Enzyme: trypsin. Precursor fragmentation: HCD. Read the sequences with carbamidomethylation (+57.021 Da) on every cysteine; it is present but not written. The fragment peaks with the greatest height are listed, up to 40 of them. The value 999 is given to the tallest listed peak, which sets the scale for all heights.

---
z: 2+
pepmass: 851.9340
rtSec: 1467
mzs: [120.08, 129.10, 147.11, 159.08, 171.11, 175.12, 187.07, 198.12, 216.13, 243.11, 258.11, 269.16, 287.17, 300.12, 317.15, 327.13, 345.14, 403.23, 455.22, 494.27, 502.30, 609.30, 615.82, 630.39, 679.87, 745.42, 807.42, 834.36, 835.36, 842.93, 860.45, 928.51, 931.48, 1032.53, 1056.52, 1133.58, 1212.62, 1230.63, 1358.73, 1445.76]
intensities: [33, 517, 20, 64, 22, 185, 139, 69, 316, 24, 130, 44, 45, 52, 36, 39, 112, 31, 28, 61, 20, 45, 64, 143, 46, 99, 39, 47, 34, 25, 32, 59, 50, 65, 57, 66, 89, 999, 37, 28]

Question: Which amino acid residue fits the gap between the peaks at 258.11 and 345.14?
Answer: Gap: 87.03 | Match: serine (S) | Residue mass: 87.03

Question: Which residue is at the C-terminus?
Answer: It is arginine (R).

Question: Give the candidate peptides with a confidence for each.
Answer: GEASKPTTADN[Deamidated]KVIDR
Probability: 99%

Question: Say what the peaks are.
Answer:
175.12 y1
403.23 y3
502.30 y4
630.39 y5
745.42 y6
860.45 y7
931.48 y8
1032.53 y9
1133.58 y10
1230.63 y11
615.82 y11 2+
1358.73 y12
679.87 y12 2+
1445.76 y13
187.07 b2
258.11 b3
345.14 b4
1212.62 y11-H2O
327.13 b4-H2O
455.22 b5-H2O
159.08 a2
317.15 a4
842.93 prec-H2O 2+
198.12 internal SK-H2O
216.13 internal SK
269.16 internal ASK-H2O
287.17 internal ASK